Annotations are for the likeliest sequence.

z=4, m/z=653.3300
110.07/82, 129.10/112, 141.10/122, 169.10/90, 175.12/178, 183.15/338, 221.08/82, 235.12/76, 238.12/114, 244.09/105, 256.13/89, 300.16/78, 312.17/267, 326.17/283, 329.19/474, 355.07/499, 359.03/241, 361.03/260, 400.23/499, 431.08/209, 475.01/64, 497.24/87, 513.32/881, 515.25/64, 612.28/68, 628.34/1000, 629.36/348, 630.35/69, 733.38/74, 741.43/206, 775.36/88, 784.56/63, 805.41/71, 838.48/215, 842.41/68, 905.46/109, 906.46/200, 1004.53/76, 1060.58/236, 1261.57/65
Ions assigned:
ion	m/z
H immonium	110.07
a2+	141.10
b2+	169.10
y1+	175.12
int(PH)	235.12
b3-H2O+	238.12
b3+	256.13
int(DLA)	300.16
y3-NH3+	312.17
int(PLD)	326.17
y3+	329.19
y4+	400.23
b6-H2O+	497.24
y5+	513.32
b6+	515.25
y6+	628.34
y7+	741.43
y8+	838.48
Best match: APSATSPSGQLPHHSSTQPLDLAPGR as its M+1 isotope
ID confidence: low
Not ruled out: APSATSPSGQ[Deamidated]LPHHSSTQPLDLAPGR, very low; APSATSPSGQLPHHSSTQ[Deamidated]PLDLAPGR, very low
Protein's organism: Homo sapiens

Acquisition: The sample was taken from Homo sapiens. Digestion was done with trypsin. Which fragmentation method? HCD.